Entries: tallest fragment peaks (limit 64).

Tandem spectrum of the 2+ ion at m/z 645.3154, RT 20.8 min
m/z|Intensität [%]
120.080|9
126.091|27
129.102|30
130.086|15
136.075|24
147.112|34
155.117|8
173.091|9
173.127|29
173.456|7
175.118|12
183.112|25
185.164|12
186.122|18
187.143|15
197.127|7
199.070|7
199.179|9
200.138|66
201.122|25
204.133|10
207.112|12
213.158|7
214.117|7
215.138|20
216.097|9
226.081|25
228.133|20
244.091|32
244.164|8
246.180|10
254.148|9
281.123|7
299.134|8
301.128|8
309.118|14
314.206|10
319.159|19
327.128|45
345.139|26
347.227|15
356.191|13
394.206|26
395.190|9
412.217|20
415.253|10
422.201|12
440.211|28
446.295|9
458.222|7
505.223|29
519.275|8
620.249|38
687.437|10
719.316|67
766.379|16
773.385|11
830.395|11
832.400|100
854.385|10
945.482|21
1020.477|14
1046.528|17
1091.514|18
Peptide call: ENTIIVDGEGN[Deamidated]K 98%
Modifications: deamidation on N11 | Chemical formula: C53H88N14O23 | Calculated monoisotopic mass: 1288.6147 Da | Error: +1.2 ppm | Intensity explained: 50% | Backbone bonds with an ion: 8 of 11 | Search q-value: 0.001 | Observed mass: 1288.616 Da | Order taken from the database: E1-N2, G8-E9, G10-N11
Fragment matches: 147.112: y1, 319.159: y3, 505.223: y5, 620.249: y6, 719.316: y7, 832.400: y8, 945.482: y9, 1046.528: y10, 244.091: b2, 345.139: b3, 458.222: b4, 129.102: y1-18, 130.086: y1-17, 226.081: b2-18, 327.128: b3-18, 440.211: b4-18, 216.097: a2, 185.164: internal IV-28, 187.143: internal TI-28, 197.127: internal TI-18, 213.158: internal IV, 215.138: internal TI

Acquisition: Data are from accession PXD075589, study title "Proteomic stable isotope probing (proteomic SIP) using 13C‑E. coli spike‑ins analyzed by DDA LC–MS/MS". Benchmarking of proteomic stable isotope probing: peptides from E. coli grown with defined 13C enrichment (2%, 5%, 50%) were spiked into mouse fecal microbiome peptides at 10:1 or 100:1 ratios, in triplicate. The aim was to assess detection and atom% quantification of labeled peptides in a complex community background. Experimental condition: organism: mouse gut microbiome with Escherichia coli spike-in; material: feces peptides spiked with E. coli peptides; treatment: 13C-labeled E. coli peptide spike-in; dose: 50 atom% 13C. The enzyme used for digestion was trypsin. The instrument was Orbitrap Fusion, and the fragmentation method was HCD.